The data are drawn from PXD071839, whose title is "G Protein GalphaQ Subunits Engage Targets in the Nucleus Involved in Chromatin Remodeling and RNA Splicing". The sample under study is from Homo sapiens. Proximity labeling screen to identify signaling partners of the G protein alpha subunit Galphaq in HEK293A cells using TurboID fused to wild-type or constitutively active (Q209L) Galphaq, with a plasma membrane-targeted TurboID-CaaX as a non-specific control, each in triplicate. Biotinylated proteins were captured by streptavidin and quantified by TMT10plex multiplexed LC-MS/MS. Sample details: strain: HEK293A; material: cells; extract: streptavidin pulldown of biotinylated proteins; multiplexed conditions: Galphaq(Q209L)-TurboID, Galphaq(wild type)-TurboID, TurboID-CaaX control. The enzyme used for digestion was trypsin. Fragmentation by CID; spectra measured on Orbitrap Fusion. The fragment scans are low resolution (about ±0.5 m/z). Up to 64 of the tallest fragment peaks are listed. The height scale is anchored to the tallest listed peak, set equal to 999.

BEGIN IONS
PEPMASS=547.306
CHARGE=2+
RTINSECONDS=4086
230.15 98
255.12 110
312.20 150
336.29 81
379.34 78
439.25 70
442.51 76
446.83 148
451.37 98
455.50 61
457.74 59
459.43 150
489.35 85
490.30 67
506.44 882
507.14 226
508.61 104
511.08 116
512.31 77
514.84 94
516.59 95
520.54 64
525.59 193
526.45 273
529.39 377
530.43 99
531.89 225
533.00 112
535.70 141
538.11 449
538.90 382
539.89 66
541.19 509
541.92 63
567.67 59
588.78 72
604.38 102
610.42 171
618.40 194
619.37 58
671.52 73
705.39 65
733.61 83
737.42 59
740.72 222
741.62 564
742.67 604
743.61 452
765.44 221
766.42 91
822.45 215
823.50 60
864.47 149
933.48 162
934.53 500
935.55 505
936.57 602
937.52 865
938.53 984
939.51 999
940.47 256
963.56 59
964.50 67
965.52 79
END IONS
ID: [TMTpro]-GQQFGPR (prob. 90%)
PTMs: a TMTpro tag on the N-terminus
Elemental formula: C42[13C]7H77N13[15N]2O13
Intensity explained: 12%
Backbone bonds with an ion: 4 of 6
Source protein: Next to BRCA1 gene 1 protein (NBR1, Q14596)
Neutral mass: 1092.597 Da
Assigned peaks: 255.12 y2-NH3; 312.20 y3-NH3; 538.11 precursor-H2O^2+; 604.38 y5; 618.40 b3; 619.37 b3 isotope; 737.42 a4; 765.44 b4; 766.42 b4 isotope; 822.45 b5; 823.50 b5 isotope